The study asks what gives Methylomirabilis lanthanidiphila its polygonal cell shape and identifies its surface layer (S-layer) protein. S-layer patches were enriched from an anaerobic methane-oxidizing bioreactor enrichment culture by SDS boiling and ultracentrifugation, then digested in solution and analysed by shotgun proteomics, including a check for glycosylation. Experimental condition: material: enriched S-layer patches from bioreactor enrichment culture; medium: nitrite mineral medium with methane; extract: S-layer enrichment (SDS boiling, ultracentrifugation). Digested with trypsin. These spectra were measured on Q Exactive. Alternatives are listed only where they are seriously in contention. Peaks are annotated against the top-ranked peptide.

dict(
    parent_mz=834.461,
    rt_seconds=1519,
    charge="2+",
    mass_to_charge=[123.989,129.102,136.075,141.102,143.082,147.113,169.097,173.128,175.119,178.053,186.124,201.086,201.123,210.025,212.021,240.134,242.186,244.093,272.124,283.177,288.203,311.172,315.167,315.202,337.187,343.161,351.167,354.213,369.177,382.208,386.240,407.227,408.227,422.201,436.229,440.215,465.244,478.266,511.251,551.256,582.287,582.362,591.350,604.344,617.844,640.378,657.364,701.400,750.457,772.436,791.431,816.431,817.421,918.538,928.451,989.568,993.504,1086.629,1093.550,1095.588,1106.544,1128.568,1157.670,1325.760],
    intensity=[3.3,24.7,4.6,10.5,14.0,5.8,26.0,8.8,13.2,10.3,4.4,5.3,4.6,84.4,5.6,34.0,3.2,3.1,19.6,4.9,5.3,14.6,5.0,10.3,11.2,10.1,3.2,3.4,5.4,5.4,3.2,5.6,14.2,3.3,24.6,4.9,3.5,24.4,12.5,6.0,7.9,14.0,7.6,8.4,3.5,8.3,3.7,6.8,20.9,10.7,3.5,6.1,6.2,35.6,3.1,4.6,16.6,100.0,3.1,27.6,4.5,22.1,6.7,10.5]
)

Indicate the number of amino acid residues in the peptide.
Residues: 19.

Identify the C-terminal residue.
Lysine, i.e. K.

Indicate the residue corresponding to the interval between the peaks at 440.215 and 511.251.
Observed 71.036, residue mass 71.037, matched to alanine (A).

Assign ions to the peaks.
y1-H2O = 129.102, b2 = 143.082, y1 = 147.113, y2-NH3 = 201.123, internal-APA = 240.134, b3 = 272.124, internal-APAA = 311.172, a4 = 315.167, y3 = 315.202, internal-PAAP = 337.187, b4 = 343.161, internal-AEAP = 369.177, y4 = 386.240, internal-PAAPA = 408.227, b5-H2O = 422.201, b5 = 440.215, b6 = 511.251, b7 = 582.287, y6 = 582.362, y8 = 750.457, y10 = 918.538, y11 = 989.568, y12 = 1086.629, y13 = 1157.670, y15 = 1325.760

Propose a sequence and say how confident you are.
AAEAPAAPAPAPAPVAPAK 99%

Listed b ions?
b2, b3, b4, b5, b6 and b7.

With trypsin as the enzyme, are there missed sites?
No missed sites.

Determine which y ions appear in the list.
y1, y3, y4, y6, y8, y10, y11, y12, y13 and y15.

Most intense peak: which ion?
m/z 1086.629 is due to y12, that is, the last 12 residues (PAPAPAPVAPAK), charge 1+.